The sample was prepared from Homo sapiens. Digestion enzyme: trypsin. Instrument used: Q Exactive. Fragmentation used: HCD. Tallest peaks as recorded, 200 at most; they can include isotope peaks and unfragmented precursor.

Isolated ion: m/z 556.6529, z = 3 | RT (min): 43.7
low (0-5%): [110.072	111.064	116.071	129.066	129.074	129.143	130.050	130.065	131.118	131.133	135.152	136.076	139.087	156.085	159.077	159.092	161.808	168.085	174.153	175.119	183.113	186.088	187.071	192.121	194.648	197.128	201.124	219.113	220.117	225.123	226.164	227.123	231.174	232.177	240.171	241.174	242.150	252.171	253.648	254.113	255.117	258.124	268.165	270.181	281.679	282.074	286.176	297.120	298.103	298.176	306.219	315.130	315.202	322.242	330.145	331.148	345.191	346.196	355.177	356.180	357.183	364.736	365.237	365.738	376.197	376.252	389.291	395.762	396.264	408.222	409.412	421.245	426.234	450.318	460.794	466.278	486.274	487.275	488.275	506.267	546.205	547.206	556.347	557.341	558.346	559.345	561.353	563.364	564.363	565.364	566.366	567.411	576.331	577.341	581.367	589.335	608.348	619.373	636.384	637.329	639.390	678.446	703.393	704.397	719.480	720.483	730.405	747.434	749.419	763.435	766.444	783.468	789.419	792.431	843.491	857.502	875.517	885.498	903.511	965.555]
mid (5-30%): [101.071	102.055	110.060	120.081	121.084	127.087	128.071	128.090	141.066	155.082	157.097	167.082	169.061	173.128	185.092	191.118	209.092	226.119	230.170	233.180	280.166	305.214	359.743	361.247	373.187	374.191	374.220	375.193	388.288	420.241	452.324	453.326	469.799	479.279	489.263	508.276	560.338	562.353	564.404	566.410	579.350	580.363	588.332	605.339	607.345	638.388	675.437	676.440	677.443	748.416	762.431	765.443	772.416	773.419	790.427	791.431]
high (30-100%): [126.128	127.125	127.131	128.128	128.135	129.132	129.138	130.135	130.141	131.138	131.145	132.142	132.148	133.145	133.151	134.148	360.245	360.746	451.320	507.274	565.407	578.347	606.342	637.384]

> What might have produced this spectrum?
[+304.2071]-DSVPSLQGEK[+304.2071], probability 0.99

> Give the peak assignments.
451.320: y1; 226.164: y1++; 580.363: y2; 637.384: y3; 765.443: y4; 965.555: y6; 420.241: b1; 507.274: b2; 606.342: b3; 703.393: b4; 790.427: b5; 903.511: b6; 562.353: y2-H2O; 281.679: y2-H2O++; 619.373: y3-H2O; 747.434: y4-H2O; 748.416: y4-NH3; 374.220: y4-H2O++; 489.263: b2-H2O; 588.332: b3-H2O; 772.416: b5-H2O; 885.498: b6-H2O; 479.279: a2; 578.347: a3; 762.431: a5; 875.517: a6; 157.097: int. PS-CO; 159.077: int. GE-CO; 167.082: int. PS-H2O; 169.061: int. GE-H2O; 173.128: int. SL-CO; 183.113: int. SL-H2O; 185.092: int. PS; 186.088: int. QG; 187.071: int. GE; 197.128: int. VP; 201.124: int. SL; 242.150: int. LQ; 280.166: int. PSL-H2O; 297.120: int. QGE-H2O; 298.176: int. PSL; 315.130: int. QGE; 426.234: int. PSLQ; 101.071: imm(Q); 102.055: imm(E); 305.214: whole tag; 126.128: tag reporter; 127.125: tag reporter; 127.131: tag reporter; 128.128: tag reporter; 128.135: tag reporter; 129.132: tag reporter; 129.138: tag reporter; 129.143: tag reporter; 130.135: tag reporter; 130.141: tag reporter; 131.133: tag reporter; 131.138: tag reporter; 131.145: tag reporter; 132.142: tag reporter; 132.148: tag reporter; 133.145: tag reporter; 133.151: tag reporter; 134.148: tag reporter; 135.152: tag reporter; 168.085: int. PS-H2O 13C; 306.219: whole tag 13C; 421.245: b1 13C; 452.324: y1 13C; 453.326: y1 13C2; 508.276: b2 13C; 579.350: a3 13C; 581.367: y2 13C; 589.335: b3-H2O 13C; 607.345: b3 13C; 608.348: b3 13C2; 638.388: y3 13C; 639.390: y3 13C2; 704.397: b4 13C; 749.419: y4-NH3 13C; 763.435: a5 13C; 766.444: y4 13C; 773.419: b5-H2O 13C; 791.431: b5 13C; 792.431: b5 13C2

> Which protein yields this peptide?
Protein max (MAX, P61244), residues 48 to 57.

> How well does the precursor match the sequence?
By calculation the m/z is 556.6535, which means an error of -1.1 ppm.

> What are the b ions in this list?
b1, b2, b3, b4, b5 and b6.

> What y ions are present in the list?
y1, y2, y3, y4 and y6.